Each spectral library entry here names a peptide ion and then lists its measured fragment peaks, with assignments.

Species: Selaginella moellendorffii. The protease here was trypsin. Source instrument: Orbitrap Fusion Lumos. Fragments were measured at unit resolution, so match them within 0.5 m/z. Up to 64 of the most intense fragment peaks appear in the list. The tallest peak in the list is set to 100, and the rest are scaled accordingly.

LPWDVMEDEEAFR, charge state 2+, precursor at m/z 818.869
1426.9,32 <y(11)>;1283.0,31;1282.0,49
1241.8,26 <y(10) isotope>;1240.9,39 <y(10)>;1239.9,17
1238.9,33;1237.9,18;1216.0,36
1214.9,22;1162.8,23;1161.8,25
1125.8,38 <y(9)>;1103.0,17;1088.9,26
1087.9,37;1086.8,32;1033.7,21
1027.7,26 <y(8) isotope>;1026.6,75 <y(8)>;1024.6,19
1021.8,21;1016.7,24;974.8,53
973.8,75;947.9,24;917.7,21
916.7,16;909.8,28;908.8,57
895.6,48 <y(7)>;887.8,20;886.7,27
810.2,36;809.4,60;807.3,37
801.6,65;800.8,83;799.6,16
797.6,21;795.4,28;792.0,37
772.6,24;766.5,21 <y(6)>;762.6,100 <y(12)^2>
720.1,29;719.1,20;710.7,17
706.6,23;705.7,97;702.6,19
701.7,23;696.4,21;689.9,20
669.5,16;665.8,31;662.7,20
644.5,20;641.8,27;603.6,22
602.6,38;531.4,20;474.5,35
460.3,19
Match probability: 0.99

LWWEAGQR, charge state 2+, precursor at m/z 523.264
860.6,3;773.6,3;763.6,3
759.7,3;758.6,10;757.6,17
747.5,37 <y(6) isotope>;746.5,100 <y(6)>;728.6,4
704.8,3;686.5,6 <b(5)>;684.5,6
672.1,3;642.8,5;634.2,3
621.6,5;617.6,5;615.4,6 <b(4)>
611.5,9;610.5,17;561.4,4 <y(5) isotope>
560.4,14 <y(5)>;554.6,6;553.5,11
516.3,3;515.0,24;514.1,49 <precursor-H2O^2>
512.7,3;511.8,5;511.0,7
507.2,6;506.2,5;505.3,8
504.4,11;502.5,3;500.1,2
493.5,4;492.5,9;487.3,3
486.4,6 <b(3)>;468.4,2 <b(3)-H2O>;467.0,8 <y(7)^2>
456.5,9;441.6,3;437.2,3
436.3,11;435.5,14;433.6,5
432.5,4;431.2,10 <y(4)>;410.2,3
409.4,3;407.4,4;403.6,4
402.2,3;399.4,3;398.5,19
397.7,5;360.2,6 <y(3)>;301.3,6
300.2,23 <b(2)>;288.2,3;272.2,12 <a(2)>
270.2,4
Match probability: 0.99